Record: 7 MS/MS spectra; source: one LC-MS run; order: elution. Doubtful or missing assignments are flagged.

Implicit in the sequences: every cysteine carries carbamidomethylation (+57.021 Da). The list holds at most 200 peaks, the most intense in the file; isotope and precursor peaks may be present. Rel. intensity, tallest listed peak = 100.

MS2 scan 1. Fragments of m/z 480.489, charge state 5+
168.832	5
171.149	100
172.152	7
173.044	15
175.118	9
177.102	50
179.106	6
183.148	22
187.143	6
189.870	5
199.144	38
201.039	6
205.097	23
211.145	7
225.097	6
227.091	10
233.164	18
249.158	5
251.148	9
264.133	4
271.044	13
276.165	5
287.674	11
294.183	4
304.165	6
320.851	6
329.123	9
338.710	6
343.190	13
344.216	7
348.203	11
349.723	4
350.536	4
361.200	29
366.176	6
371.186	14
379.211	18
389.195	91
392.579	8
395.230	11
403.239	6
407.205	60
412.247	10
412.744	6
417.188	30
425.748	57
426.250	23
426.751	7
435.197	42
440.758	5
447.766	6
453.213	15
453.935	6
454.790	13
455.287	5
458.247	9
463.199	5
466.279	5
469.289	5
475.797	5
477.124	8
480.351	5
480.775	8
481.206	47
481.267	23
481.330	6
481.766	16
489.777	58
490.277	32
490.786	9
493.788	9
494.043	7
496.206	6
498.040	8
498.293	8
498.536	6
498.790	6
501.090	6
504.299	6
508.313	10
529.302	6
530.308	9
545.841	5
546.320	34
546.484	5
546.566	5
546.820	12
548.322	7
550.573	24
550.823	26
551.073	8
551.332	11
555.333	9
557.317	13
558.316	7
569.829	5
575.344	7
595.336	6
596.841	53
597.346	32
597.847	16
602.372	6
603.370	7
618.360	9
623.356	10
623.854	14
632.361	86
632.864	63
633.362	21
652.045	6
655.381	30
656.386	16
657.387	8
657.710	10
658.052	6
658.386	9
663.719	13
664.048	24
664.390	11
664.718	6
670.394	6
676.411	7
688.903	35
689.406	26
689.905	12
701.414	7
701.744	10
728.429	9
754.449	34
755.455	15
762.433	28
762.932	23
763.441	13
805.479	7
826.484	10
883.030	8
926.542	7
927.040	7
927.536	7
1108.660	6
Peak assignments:
- a2, 171.149
- y11^2+, 632.361
- y11^2+ isotope, 632.864
- y8^2+, 489.777
- y7^2+, 425.748
- y10^2+, 596.841
- b2, 199.144
- y12^2+, 688.903
- y9^2+, 546.320
- y8^2+ isotope, 490.277
- y10^2+ isotope, 597.346
- y13^2+, 762.433
- y12^2+ isotope, 689.406
- y17^3+ isotope, 664.048
- y13^2+ isotope, 762.932
- y7^2+ isotope, 426.250
- y11^2+ 2nd isotope, 633.362
- y10^2+ 2nd isotope, 597.847
- y11-NH3^2+, 623.854
- y5-NH3, 557.317
- y17^3+, 663.719
- y12^2+ 2nd isotope, 689.905
- y9^2+ isotope, 546.820
- y5^2+, 287.674
- internal PLH, 348.203
- y14^3+, 551.332
- y14^2+, 826.484
- y11-H2O^2+, 623.356
- y18^3+ isotope, 701.744
- y1, 175.118
- y4-NH3, 458.247
- y15^2+, 883.030
- b11^2+, 603.370
- y16^2+, 926.542
- internal PLHSL, 548.322
- y5-NH3 isotope, 558.316
- internal PLHSLK, 676.411
- y18^3+, 701.414
- a2 isotope, 172.152
- y6^2+, 344.216
- y7^2+ 2nd isotope, 426.751
- y16^2+ 2nd isotope, 927.536
- y16^2+ isotope, 927.040
- y6-NH3, 670.394
- internal HSLK, 466.279
Potential peptides: {"VVPLHSLKFIATLQYIVGRSR picked at isotope +1": "confident"}
Organism: Mus musculus
Precursor neutral mass: 2397.409 Da (M+1 peak)

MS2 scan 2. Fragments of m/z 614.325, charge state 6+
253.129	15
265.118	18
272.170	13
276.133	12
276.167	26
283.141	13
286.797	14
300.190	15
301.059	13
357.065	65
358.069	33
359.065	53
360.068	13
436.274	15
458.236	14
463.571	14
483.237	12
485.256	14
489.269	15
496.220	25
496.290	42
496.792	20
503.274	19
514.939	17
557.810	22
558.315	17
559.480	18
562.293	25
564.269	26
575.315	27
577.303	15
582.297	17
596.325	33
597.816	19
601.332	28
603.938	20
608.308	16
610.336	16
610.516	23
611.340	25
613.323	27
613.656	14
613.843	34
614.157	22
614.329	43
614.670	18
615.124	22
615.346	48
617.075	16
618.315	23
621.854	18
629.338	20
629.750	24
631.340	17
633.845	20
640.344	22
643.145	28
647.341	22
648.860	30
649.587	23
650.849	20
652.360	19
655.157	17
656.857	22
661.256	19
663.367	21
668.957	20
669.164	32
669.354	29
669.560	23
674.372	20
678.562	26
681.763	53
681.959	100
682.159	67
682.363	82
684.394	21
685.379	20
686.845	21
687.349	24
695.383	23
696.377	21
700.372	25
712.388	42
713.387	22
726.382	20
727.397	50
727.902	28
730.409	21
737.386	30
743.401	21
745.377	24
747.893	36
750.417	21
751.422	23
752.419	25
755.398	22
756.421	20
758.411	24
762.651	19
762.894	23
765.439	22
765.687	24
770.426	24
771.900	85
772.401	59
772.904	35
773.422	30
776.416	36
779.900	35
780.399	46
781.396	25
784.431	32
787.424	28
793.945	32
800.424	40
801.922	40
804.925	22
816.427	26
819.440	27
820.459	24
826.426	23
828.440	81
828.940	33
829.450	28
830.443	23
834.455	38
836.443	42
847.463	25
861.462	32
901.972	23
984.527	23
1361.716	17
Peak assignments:
- y13^2+, 771.900
- y14^2+, 828.440
- y13^2+ isotope, 772.401
- p^6+ isotope, 614.329
- b17-H2O^2+, 800.424
- y13^2+ 2nd isotope, 772.904
- y14^2+ isotope, 828.940
- y14^2+ 2nd isotope, 829.450
- y14-H2O^2+, 819.440
- y11^2+ isotope, 687.349
- y15^2+, 901.972
- y10^2+, 618.315
- y13-H2O^2+, 762.894
- p^6+, 614.157
- y11^2+, 686.845
- y13^3+, 514.939
- y11^3+, 458.236
- y2, 272.170
- b3, 276.133
Potential peptides: {"FGAPPHAGGGIGLERVTM(+15.99)LFLGLHNVRQTSMFPR picked at isotope +1": "tentative"}
Precursor neutral mass: 3679.906 Da (M+1 peak)

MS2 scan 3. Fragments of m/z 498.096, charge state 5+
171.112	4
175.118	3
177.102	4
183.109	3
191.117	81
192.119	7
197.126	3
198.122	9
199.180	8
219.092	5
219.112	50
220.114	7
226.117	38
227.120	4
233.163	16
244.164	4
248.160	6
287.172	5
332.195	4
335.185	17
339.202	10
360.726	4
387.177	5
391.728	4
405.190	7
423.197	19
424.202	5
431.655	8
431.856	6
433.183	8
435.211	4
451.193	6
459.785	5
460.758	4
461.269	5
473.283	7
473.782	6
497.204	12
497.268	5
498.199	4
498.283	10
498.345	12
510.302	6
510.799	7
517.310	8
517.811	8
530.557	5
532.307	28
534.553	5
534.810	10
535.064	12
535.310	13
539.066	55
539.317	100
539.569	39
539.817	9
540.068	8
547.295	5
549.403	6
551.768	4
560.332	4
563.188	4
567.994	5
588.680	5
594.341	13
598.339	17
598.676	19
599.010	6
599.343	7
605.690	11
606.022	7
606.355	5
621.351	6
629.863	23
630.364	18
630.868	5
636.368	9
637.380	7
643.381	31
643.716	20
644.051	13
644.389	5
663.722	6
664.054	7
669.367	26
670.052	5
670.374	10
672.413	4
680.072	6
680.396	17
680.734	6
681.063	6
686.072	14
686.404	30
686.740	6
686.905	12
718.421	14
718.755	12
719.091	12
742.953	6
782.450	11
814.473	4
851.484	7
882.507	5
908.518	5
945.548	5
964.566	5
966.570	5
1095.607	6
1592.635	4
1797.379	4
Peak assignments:
- internal PQLLS, 539.317
- a2, 191.117
- b2, 219.112
- y17^3+, 643.381
- b12-H2O^2+, 686.404
- y5, 532.307
- y6, 669.367
- b11-H2O^2+, 629.863
- y17^3+ isotope, 643.716
- b11-H2O^2+ isotope, 630.364
- y6^2+, 335.185
- y18^3+, 686.072
- y19^3+, 718.421
- y17^3+ 2nd isotope, 644.051
- y19^3+ isotope, 718.755
- b12-H2O^2+ isotope, 686.905
- y19^3+ 2nd isotope, 719.091
- y16^3+, 605.690
- y7, 782.450
- internal IPQ, 339.202
- y6 isotope, 670.374
- y16^3+ isotope, 606.022
- b2 isotope, 220.114
- a2 isotope, 192.119
- y15^2+, 851.484
- y2, 248.160
- y10, 1095.607
- y15^3+, 567.994
- b11-H2O^2+ 2nd isotope, 630.868
- y17^3+ 3rd isotope, 644.389
- y16^3+ 2nd isotope, 606.355
- y17^2+, 964.566
- y9, 966.570
- y7^2+, 391.728
- b3, 332.195
Potential peptides: {"AFIPQLLSRLHIEALLHGNITK picked at isotope +2": "confident"}
Organism: Mus musculus
Precursor neutral mass: 2485.444 Da (M+2 peak)

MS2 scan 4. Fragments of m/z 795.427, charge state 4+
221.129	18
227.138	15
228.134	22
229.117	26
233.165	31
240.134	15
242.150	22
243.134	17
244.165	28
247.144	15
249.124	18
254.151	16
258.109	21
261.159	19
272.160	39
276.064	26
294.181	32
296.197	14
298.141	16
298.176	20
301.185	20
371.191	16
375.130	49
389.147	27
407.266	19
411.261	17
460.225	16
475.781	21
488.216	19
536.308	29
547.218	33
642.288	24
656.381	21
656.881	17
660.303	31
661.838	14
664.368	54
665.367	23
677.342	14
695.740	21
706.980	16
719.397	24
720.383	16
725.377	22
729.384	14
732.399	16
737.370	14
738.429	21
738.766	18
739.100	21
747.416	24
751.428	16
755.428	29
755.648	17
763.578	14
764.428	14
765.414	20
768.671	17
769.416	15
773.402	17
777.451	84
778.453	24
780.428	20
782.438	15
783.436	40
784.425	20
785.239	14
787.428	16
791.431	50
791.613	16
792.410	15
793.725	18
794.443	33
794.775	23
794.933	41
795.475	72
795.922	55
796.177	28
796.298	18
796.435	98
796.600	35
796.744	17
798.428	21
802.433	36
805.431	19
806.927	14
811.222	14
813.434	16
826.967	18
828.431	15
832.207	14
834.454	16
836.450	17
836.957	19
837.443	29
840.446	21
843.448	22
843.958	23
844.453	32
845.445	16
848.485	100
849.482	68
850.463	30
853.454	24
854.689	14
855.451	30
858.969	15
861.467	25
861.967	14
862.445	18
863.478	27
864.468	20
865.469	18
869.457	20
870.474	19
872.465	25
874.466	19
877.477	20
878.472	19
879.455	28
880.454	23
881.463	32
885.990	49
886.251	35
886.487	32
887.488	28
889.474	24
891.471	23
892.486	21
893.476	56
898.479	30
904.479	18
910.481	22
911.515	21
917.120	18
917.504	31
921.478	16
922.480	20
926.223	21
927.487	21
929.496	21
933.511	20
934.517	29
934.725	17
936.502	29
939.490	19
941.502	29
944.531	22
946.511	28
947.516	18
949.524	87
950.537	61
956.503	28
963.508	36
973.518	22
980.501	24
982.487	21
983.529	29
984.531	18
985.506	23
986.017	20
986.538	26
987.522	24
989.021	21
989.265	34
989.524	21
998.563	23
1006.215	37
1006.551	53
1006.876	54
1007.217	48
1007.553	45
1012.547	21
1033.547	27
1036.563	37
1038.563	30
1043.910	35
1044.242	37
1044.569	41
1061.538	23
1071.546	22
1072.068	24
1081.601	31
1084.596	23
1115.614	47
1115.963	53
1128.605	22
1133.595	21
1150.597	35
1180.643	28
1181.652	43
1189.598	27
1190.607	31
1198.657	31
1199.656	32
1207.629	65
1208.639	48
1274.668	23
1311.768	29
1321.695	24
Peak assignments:
- y7, 848.485
- y8, 949.524
- y6, 777.451
- y7 isotope, 849.482
- y11, 1207.629
- y5, 664.368
- internal VCD, 375.130
- y11 isotope, 1208.639
- b3, 272.160
- y9, 1036.563
- y10, 1150.597
- b5, 547.218
- y2, 294.181
- b25^3+, 881.463
- y11-NH3, 1190.607
- b6, 660.303
- y4, 536.308
- a3, 244.165
- internal CDI, 389.147
- y16-NH3^2+, 861.467
- y6 isotope, 778.453
- b25^2+, 1321.695
- b6-H2O, 642.288
- y20^2+, 1084.596
- y5 isotope, 665.367
- b17^2+, 929.496
- y10-NH3, 1133.595
- y3, 407.266
- internal VCDI, 488.216
- b15^2+, 805.431
- b13^2+, 720.383
- y15^2+, 834.454
- internal IQE, 371.191
- b3-H2O, 254.151
- y16-NH3^2+ isotope, 861.967
Potential peptides: {"TAVCDIPPRGLKMAVTFIGNSTAIQELFK picked at isotope +1": "confident"}
Organism: Mus musculus
Precursor neutral mass: 3177.679 Da (M+1 peak)

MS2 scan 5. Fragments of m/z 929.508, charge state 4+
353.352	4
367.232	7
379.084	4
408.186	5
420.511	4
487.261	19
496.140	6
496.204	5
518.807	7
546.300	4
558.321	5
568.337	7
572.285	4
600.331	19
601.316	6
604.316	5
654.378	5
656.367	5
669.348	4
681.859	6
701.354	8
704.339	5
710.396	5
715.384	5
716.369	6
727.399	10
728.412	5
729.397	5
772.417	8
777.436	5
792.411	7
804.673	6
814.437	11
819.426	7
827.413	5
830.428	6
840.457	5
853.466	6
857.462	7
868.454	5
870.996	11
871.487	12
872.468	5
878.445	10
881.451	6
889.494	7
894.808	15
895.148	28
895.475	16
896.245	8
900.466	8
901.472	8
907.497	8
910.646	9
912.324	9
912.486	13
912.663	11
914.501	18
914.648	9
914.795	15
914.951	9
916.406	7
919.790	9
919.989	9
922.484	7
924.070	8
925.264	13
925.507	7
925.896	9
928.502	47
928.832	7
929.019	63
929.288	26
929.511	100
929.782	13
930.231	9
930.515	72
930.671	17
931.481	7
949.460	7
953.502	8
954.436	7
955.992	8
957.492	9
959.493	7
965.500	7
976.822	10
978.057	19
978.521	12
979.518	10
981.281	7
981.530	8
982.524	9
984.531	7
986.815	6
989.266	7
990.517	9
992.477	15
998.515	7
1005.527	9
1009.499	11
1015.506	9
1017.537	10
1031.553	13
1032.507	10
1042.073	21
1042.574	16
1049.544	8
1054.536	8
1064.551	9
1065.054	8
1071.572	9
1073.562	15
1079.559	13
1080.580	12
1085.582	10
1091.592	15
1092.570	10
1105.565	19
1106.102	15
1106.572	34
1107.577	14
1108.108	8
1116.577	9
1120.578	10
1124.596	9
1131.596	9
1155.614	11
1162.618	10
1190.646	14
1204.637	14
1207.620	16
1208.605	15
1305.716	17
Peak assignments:
- y9 isotope, 1106.572
- b20^2+, 1042.073
- y9, 1105.565
- b19^2+, 978.057
- y4, 487.261
- b20^2+ isotope, 1042.574
- y8, 992.477
- b21^2+, 1106.102
- y32^3+, 1190.646
- y9 2nd isotope, 1107.577
- y10, 1204.637
- y31^4+, 871.487
- y17-H2O^2+, 978.521
- b17^2+, 870.996
- y7, 878.445
- b18-NH3^2+, 919.989
- y33^4+, 907.497
- b10-H2O, 984.531
- b15-NH3^2+, 777.436
- y6, 715.384
Potential peptides: {"SGSSRVLITTDLLARGIDVQQVSLVINYDLPTNR picked at isotope +1": "fairly confident", "SGSSRVLITTDLLARGIDVQQ(+0.98)VSLVINYDLPTNR": "doubtful"}
Precursor neutral mass: 3714.003 Da (M+1 peak)

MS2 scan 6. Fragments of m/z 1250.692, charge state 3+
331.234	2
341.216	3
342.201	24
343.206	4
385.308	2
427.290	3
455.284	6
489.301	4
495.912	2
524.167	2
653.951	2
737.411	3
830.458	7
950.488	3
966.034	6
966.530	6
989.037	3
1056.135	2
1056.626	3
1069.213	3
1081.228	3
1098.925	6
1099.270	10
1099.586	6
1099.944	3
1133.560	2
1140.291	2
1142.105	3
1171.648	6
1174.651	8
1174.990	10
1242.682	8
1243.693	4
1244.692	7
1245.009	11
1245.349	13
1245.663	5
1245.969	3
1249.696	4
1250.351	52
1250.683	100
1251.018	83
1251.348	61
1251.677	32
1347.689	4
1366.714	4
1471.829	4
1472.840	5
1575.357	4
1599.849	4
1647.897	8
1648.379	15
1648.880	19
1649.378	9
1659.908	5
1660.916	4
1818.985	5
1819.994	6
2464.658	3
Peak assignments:
- p^3+, 1250.683
- p^3+ isotope, 1251.018
- p^3+ 2nd isotope, 1251.348
- p^3+ 3rd isotope, 1251.677
- b3, 342.201
- y31^2+ isotope, 1648.880
- y31^2+, 1648.379
- p-NH3^3+ isotope, 1245.349
- p-NH3^3+, 1245.009
- y31^2+ 2nd isotope, 1649.378
- y12, 1242.682
- p-H2O^3+, 1244.692
- y8, 830.458
- y11, 1171.648
- b4, 455.284
- y19^2+ isotope, 966.530
- y19^2+, 966.034
- b23-H2O^2+, 1245.663
- y34^2+, 1818.985
- y14 isotope, 1472.840
- y16, 1659.908
- y16 isotope, 1660.916
- b3 isotope, 343.206
- b25^2+, 1347.689
- y12 isotope, 1243.693
- y5, 489.301
- y30^2+, 1599.849
- y14, 1471.829
- a4, 427.290
- internal LIN, 341.216
- y3, 331.234
Potential peptides: {"IDIIPN(+0.98)PQERTLTLVDTGIGMTKADLINNLGTIAK": "tentative", "IDIIPNPQERTLTLVDTGIGMTKADLINNLGTIAK picked at isotope +1": "doubtful", "IDIIPNPQ(+0.98)ERTLTLVDTGIGMTKADLINNLGTIAK": "doubtful"}
Organism: Mus musculus
Precursor neutral mass: 3749.054 Da

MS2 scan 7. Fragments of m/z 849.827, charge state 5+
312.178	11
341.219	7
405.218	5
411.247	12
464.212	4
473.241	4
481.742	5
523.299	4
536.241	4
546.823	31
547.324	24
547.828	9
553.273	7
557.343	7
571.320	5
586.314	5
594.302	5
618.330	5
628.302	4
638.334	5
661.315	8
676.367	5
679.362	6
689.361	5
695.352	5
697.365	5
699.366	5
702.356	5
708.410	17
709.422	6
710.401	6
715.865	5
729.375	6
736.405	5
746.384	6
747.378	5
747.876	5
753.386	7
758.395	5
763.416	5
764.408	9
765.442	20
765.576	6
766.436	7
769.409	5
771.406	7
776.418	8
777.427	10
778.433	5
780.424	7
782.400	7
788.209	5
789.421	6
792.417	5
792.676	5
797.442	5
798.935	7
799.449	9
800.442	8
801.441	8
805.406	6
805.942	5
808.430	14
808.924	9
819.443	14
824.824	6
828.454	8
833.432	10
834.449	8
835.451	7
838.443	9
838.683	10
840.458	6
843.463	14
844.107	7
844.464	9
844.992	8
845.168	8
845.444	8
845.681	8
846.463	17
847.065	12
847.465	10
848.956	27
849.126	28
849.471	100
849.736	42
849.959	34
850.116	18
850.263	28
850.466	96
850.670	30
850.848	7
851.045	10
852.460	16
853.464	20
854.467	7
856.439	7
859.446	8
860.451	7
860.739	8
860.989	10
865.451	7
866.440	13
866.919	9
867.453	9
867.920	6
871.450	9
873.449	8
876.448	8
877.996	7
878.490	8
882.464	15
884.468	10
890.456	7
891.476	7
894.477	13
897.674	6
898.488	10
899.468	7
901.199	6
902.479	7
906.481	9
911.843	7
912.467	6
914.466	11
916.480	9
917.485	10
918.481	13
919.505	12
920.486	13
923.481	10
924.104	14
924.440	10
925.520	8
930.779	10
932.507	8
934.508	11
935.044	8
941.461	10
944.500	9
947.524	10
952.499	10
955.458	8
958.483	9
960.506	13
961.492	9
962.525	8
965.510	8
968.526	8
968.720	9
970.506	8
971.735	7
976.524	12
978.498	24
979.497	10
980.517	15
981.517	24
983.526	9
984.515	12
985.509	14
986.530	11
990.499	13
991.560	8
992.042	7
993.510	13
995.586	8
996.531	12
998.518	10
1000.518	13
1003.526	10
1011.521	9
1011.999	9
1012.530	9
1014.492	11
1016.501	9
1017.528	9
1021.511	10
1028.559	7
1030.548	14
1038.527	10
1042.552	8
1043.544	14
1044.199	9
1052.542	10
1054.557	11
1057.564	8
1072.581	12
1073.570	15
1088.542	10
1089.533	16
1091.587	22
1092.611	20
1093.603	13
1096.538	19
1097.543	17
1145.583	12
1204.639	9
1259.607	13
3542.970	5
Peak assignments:
- b9, 978.498
- y9, 981.517
- b10, 1091.587
- y7, 765.442
- y10, 1096.538
- y10 isotope, 1097.543
- y6, 708.410
- y8, 852.460
- b10-H2O, 1073.570
- y23^3+, 924.104
- y11, 1259.607
- b9-H2O, 960.506
- y3, 411.247
- y26^3+, 1014.492
- y2, 312.178
- y16-H2O^2+, 914.466
- y23^3+ isotope, 924.440
- b6, 777.427
- b9 isotope, 979.497
- y15^2+, 866.919
- b9-NH3, 961.492
- y17^2+, 1016.501
- b7, 834.449
- b8-H2O, 873.449
- b8, 891.476
- b7 isotope, 835.451
- b6 isotope, 778.433
- internal STFQ, 464.212
Potential peptides: {"KYSVWIGGSILASLSTFQQM(+15.99)WISKQ(+0.98)EYDESGPSIVHR": "tentative", "KYSVWIGGSILASLSTFQQM(+15.99)WISKQEYDESGPSIVHR picked at isotope +1": "doubtful", "KYSVWIGGSILASLSTFQ(+0.98)QM(+15.99)WISKQEYDESGPSIVHR": "doubtful"}
Precursor neutral mass: 4244.099 Da

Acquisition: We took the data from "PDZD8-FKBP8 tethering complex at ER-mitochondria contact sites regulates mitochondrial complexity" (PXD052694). The sample analysed here came from Mus musculus. Sample conditions: strain: Neuro2a; material: cells; genotype: Pdzd8-V5-TurboID knock-in; treatment: biotin; dose: 50 µM; time: 30 min; medium: DMEM complete; extract: streptavidin-enriched biotinylated peptides. Peptides were produced with trypsin as the protease. Acquisition instrument: Q Exactive.